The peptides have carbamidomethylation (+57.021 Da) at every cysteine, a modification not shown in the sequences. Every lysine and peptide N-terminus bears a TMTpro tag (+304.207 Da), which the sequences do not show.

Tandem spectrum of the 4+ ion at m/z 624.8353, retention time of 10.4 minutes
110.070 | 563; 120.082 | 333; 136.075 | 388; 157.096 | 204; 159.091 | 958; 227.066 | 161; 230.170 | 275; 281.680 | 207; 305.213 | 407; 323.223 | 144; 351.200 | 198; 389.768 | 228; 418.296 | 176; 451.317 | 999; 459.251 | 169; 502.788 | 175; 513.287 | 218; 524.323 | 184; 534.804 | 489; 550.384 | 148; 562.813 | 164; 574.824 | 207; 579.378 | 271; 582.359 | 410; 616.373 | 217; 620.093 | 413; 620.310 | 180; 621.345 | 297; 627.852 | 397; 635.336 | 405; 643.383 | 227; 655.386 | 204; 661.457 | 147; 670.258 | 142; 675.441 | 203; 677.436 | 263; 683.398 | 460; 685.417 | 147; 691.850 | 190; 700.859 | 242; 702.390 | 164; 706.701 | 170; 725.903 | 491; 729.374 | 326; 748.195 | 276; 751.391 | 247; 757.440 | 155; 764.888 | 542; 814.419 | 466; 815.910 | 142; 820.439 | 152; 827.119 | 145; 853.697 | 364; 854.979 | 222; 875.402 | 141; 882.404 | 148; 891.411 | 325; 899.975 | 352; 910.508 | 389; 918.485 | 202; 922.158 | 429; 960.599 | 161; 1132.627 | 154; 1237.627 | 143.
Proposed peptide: VVQDLSGEHMGAVWTMK
ID confidence: 99%
Other contenders: none close
Modifications: only the fixed ones | Calculated monoisotopic mass: 2495.3162 Da | Error: -1.6 ppm | Cleavages seen: 9 of 16
Annotated peaks:
110.070	Imm-H
159.091	Imm-W
305.213	whole tag
451.317	y1
582.359	y2
635.336	b9++
683.398	y3
691.850	b10-H2O++
700.859	b10++
729.374	b11++
764.888	b12++
814.419	b13++
1132.627	b8

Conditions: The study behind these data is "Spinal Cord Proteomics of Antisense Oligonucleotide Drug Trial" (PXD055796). In terms of species, the sample is from Homo sapiens. Conditions of this sample: run type: fraction series; material: spinal cord tissue; extract: high-pH reversed-phase peptide fraction; fraction: 05. Protein cleavage by trypsin. Acquired on Orbitrap Astral with HCD.